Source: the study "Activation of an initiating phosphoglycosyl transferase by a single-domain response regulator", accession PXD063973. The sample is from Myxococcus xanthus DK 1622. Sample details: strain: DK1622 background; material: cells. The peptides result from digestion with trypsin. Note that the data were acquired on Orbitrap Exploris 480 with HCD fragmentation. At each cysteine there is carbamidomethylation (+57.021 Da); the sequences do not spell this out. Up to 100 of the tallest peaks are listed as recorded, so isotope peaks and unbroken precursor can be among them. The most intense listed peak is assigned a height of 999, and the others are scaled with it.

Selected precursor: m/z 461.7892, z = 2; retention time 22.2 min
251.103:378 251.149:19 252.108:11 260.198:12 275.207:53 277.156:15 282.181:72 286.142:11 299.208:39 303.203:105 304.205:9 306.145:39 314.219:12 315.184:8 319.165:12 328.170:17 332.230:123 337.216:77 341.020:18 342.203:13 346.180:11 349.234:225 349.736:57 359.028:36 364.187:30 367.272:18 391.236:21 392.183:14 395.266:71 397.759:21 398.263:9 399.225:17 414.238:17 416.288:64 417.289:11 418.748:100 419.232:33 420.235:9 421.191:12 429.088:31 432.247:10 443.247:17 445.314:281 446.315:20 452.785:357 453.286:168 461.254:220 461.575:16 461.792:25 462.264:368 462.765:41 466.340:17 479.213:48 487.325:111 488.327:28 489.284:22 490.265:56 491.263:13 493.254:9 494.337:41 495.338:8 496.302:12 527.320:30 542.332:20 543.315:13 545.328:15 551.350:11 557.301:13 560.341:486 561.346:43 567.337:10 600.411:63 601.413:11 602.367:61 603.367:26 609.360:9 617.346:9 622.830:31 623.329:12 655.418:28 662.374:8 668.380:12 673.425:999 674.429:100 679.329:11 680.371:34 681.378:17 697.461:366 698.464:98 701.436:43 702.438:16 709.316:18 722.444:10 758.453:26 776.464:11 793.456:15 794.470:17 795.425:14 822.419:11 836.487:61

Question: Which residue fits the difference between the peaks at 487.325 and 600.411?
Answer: The spacing comes out at 113.086. That corresponds to leucine or isoleucine (L/I), residue mass 113.084.

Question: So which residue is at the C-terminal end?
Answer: Lysine, K.

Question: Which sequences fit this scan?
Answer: QPPLALVGK
Confidence in the match: 99%

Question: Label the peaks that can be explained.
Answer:
- internal PLA, 282.181
- y3, 303.203
- y3 iso1, 304.205
- b3-NH3, 306.145
- y7²⁺, 349.234
- y7²⁺ iso1, 349.736
- internal PLAL, 395.266
- y8²⁺, 397.759
- y8²⁺ iso1, 398.263
- y4, 416.288
- y4 iso1, 417.289
- b4-NH3, 419.232
- b4-NH3 iso1, 420.235
- precursor-H2O²⁺, 452.785
- precursor-H2O²⁺ iso1, 453.286
- precursor²⁺, 461.792
- y5, 487.325
- y5 iso1, 488.327
- b5-H2O, 489.284
- b5-NH3, 490.265
- internal PLALV, 494.337
- internal PLALV iso1, 495.338
- y6, 600.411
- y6 iso1, 601.413
- b6-H2O, 602.367
- b6-H2O iso1, 603.367
- y7, 697.461
- y7 iso1, 698.464
- b7-H2O, 701.436
- b7-H2O iso1, 702.438
- b8-H2O, 758.453
- b8, 776.464

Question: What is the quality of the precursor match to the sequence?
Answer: The computed m/z is 461.7897; the error is therefore -1.0 ppm.